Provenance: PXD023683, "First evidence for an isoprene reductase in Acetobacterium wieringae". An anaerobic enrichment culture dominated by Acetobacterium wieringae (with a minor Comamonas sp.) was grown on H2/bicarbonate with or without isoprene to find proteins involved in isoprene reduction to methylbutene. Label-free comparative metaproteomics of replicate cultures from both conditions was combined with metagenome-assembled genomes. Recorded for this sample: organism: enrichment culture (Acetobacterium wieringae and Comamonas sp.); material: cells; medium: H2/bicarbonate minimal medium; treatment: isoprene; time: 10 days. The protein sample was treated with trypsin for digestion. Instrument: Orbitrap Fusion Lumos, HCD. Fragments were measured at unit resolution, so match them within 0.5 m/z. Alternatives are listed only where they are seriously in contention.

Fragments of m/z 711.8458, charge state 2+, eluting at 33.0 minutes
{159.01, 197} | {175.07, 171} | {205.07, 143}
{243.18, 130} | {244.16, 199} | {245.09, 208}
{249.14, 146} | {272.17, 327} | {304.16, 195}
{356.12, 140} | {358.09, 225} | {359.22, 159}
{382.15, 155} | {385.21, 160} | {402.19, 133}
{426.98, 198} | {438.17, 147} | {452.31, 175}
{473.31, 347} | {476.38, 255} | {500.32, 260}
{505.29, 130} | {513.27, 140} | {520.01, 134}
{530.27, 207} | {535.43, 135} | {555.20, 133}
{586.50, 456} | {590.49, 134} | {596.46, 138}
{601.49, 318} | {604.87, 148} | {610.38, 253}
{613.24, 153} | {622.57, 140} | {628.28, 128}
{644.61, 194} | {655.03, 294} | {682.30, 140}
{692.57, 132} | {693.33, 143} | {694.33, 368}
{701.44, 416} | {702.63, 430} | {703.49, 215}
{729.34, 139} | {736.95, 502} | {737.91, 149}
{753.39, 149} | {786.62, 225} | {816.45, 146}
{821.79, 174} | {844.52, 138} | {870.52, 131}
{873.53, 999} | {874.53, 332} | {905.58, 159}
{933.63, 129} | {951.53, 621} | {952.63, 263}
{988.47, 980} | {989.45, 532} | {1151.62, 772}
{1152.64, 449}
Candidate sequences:
#1 TGLYDGDDIANIR - very strong
PTMs: none | Chemical formula: C60H95N17O23 | Monoisotopic mass: 1421.6787 Da | Share of listed intensity explained: 44% | Cleavages seen: 10 of 12 | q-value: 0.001 | Measured neutral mass: 1421.677 Da
Annotated peaks:
175.07: y1+
402.19: y3+
473.31: y4+
586.50: y5+
701.44: y6+
816.45: y7+
873.53: y8+
988.47: y9+
1151.62: y10+
159.01: b2+
272.17: b3+
385.21: y3-NH3+
244.16: a3+
702.63: prec-H2O++
874.53: y8+ iso1
989.45: y9+ iso1
1152.64: y10+ iso1